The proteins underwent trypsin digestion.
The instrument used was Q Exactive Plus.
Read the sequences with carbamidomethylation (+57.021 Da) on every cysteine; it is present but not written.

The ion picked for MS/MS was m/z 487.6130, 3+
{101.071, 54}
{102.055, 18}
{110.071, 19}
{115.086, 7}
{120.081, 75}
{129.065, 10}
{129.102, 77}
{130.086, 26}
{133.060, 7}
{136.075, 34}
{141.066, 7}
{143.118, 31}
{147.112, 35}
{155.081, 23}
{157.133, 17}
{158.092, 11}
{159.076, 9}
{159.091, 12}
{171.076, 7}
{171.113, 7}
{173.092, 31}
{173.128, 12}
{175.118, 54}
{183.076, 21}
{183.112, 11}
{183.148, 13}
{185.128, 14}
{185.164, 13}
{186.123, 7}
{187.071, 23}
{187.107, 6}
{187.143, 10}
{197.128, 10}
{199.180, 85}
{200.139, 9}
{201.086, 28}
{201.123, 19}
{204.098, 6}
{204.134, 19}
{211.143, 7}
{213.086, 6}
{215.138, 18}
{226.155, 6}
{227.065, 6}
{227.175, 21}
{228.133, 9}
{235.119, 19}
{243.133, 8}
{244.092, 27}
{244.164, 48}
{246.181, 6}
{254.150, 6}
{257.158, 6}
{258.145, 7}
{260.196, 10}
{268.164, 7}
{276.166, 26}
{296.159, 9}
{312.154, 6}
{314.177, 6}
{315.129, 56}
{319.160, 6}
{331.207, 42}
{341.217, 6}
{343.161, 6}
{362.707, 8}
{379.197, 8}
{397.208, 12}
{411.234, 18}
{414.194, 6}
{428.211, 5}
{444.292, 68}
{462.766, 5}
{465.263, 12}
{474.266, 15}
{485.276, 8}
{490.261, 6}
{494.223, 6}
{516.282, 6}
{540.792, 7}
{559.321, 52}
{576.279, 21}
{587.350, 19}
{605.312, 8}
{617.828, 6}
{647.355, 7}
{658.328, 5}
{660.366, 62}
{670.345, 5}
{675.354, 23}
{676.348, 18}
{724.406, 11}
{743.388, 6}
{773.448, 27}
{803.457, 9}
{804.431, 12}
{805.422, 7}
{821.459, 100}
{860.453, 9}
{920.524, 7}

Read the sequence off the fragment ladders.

A precursor at m/z 487.6130 with charge 3+ means a neutral mass of 1459.817 Da.

Start at 19.018 (water plus a proton) and follow the y series from the C-terminus:
y1 147.112: +128.094 = K
y2 246.181: +99.069 = V
y4 474.266: +228.085 = a gap consistent with M + P, or N + N
y5 587.350: +113.084 = L/I
y6 724.406: +137.056 = H
y7 821.459: +97.053 = P
y8 920.524: +99.065 = V
Remainder from the last y ion to MH+: 540.30 = an unresolved gap

Together the steps give <gap 540.30>VPHL<gap 228.085>VK, with each open stretch written as its mass. Leu and Ile weigh the same, so both are written L.

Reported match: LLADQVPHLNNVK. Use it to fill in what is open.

- LLADQ: calculated 540.291, observed 540.30
- NN: calculated 228.086, observed 228.085
Its calculated mass is 1459.815 Da, and the precursor gives 1459.817.

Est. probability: 99%
Fragment matches: Imm-Q (101.071); Imm-H (110.071); y1-H2O (129.102); y1-NH3 (130.086); y1 (147.112); a2 (199.180); b2 (227.175); y2 (246.181); internal-ADQ (315.129); internal-DQV (343.161); y6++ (362.707); y7++ (411.234); internal-ADQV (414.194); internal-LADQ (428.211); y4 (474.266); b9-H2O++ (485.276); y9-NH3++ (516.282); y5 (587.350); y11++ (617.828); internal-PHLNNV (675.354); y6 (724.406); y7-NH3 (804.431); y7 (821.459); y8 (920.524)